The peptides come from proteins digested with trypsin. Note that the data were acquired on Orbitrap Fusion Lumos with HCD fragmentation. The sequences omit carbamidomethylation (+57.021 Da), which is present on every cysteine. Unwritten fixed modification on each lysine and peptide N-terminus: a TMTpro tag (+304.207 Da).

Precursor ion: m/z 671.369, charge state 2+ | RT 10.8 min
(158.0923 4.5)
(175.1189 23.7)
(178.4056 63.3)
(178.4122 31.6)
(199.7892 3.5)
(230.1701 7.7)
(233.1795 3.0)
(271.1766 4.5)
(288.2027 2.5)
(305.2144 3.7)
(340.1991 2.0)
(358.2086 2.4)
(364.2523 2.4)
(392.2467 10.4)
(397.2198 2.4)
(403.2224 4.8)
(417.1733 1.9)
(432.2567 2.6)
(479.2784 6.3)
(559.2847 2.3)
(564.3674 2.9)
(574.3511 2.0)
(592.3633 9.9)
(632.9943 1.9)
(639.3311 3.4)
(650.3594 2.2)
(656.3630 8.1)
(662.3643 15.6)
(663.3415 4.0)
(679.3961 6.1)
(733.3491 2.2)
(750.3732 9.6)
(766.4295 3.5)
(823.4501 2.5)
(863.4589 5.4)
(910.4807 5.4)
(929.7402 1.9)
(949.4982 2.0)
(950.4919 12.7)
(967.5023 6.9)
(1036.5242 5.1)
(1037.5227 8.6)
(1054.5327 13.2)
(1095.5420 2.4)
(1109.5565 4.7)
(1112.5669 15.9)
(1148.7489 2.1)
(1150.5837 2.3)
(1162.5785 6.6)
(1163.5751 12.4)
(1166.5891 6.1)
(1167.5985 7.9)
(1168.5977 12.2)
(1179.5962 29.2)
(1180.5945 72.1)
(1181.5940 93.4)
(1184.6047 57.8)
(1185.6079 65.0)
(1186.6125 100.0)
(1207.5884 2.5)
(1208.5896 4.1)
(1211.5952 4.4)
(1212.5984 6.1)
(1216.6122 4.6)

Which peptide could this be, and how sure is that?
1) SSISSGSGSLR [0.99]

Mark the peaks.
175.1189 → y1
288.2027 → y2
432.2567 → y4
663.3415 → y7
750.3732 → y8
863.4589 → y9
950.4919 → y10
392.2467 → b1
479.2784 → b2
592.3633 → b3
679.3961 → b4
766.4295 → b5
823.4501 → b6
910.4807 → b7
967.5023 → b8
1054.5327 → b9
158.0923 → y1-NH3
271.1766 → y2-NH3
358.2086 → y3-NH3
559.2847 → y6-NH3
733.3491 → y8-NH3
574.3511 → b3-H2O
949.4982 → b8-H2O
1036.5242 → b9-H2O
364.2523 → a1
564.3674 → a3
662.3643 → prec-H2O++
305.2144 → cleaved tag